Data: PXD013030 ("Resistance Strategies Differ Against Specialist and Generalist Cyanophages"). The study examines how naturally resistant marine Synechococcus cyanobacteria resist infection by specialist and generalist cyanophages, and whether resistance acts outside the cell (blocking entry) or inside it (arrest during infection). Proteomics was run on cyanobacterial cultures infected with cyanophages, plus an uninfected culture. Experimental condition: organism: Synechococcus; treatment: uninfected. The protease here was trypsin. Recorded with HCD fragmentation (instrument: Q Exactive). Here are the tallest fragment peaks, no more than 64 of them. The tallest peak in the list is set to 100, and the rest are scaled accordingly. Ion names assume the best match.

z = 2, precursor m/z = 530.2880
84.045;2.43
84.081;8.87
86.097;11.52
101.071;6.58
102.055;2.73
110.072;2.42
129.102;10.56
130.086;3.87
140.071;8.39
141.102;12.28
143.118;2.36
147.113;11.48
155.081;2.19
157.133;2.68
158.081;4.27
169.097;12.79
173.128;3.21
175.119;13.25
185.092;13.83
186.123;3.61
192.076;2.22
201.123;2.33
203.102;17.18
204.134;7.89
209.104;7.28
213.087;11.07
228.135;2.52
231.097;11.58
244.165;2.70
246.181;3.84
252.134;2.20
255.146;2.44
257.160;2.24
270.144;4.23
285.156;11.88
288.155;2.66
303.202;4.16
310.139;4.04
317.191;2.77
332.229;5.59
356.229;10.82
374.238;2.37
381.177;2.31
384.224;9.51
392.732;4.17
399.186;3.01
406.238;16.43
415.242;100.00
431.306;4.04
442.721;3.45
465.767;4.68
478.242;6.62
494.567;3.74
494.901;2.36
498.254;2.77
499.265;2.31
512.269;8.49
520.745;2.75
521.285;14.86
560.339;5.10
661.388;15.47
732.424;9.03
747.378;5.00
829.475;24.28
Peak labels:
| m/z | ion |
|---|---|
| 84.045 | imm. E-H2O |
| 84.081 | imm. K-NH3 |
| 102.055 | a1 |
| 129.102 | y1-H2O |
| 130.086 | y1-NH3 |
| 141.102 | PA-CO internal |
| 147.113 | y1 |
| 169.097 | PA internal |
| 203.102 | a2 |
| 213.087 | b2-H2O |
| 231.097 | b2 |
| 252.134 | TPA-H2O internal |
| 270.144 | TPA internal |
| 310.139 | b3-H2O |
| 332.229 | y2 |
| 381.177 | b4-H2O |
| 399.186 | b4 |
| 406.238 | y7-H2O++ |
| 415.242 | y7++ |
| 465.767 | y8++ |
| 498.254 | PATEV internal |
| 521.285 | prec-H2O++ |
| 560.339 | y4 |
| 661.388 | y5 |
| 732.424 | y6 |
| 829.475 | y7 |
Peptide candidates:
1) ETPATEVK(+57.02)K (fair)